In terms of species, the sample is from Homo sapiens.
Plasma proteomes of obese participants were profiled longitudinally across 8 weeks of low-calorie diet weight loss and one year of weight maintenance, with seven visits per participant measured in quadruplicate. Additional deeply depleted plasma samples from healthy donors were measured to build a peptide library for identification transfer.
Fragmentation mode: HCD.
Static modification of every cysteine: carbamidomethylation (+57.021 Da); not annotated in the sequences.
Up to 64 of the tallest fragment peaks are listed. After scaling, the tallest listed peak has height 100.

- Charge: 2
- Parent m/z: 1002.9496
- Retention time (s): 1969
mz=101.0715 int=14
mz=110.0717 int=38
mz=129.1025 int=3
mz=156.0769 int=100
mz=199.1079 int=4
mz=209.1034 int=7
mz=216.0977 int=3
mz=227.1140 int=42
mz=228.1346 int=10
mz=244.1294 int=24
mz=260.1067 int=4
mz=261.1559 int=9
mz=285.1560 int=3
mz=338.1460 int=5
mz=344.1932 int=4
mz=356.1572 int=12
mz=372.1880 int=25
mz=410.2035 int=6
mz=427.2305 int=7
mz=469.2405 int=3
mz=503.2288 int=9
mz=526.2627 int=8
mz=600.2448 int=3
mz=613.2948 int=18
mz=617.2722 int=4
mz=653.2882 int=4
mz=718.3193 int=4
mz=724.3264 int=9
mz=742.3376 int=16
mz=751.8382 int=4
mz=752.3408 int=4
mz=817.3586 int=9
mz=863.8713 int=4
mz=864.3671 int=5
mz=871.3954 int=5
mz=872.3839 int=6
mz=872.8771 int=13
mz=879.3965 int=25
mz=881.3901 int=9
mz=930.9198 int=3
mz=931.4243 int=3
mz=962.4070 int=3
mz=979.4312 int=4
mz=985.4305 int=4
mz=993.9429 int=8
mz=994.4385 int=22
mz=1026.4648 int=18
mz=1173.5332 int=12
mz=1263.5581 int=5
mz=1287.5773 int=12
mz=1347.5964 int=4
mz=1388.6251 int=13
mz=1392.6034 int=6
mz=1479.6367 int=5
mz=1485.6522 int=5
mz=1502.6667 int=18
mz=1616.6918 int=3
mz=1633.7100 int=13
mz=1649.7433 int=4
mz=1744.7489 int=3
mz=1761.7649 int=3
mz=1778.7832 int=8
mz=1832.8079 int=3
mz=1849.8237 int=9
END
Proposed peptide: SGVQMNTNFFHESGLEAH
ID confidence: almost certain, 99%
PTMs: none; Error: +2.5 ppm; Explained intensity: 92%; Bond coverage: 16 of 17; Organism: Homo sapiens; Precursor neutral mass: 2003.885 Da; Order taken from the database: S1-G2
Explained peaks:
y1	156.0769
y2	227.1140
y3	356.1572
y4	469.2405
y5	526.2627
y6	613.2948
y7	742.3376
y8	879.3965
y9	1026.4648
y10	1173.5332
y11	1287.5773
y12	1388.6251
y13	1502.6667
y13++	751.8382
y14	1633.7100
y14++	817.3586
y15	1761.7649
y15++	881.3901
y16++	930.9198
b3	244.1294
b4	372.1880
b5	503.2288
b6	617.2722
b7	718.3193
b9	979.4312
b11	1263.5581
b12	1392.6034
b13	1479.6367
b15	1649.7433
b16	1778.7832
b17	1849.8237
y2-H2O	209.1034
y3-H2O	338.1460
y7-H2O	724.3264
y13-NH3	1485.6522
y14-NH3	1616.6918
y15-NH3	1744.7489
y15-H2O++	872.3839
y15-NH3++	872.8771
b6-NH3	600.2448
b9-NH3	962.4070
b17-NH3	1832.8079
a4	344.1932
p-H2O++	993.9429
p-NH3++	994.4385
internal NT	216.0977
internal VQ	228.1346
internal QM	260.1067
internal GVQ	285.1560
Q immonium	101.0715
H immonium	110.0717
y13++ M+1	752.3408
y16++ M+1	931.4243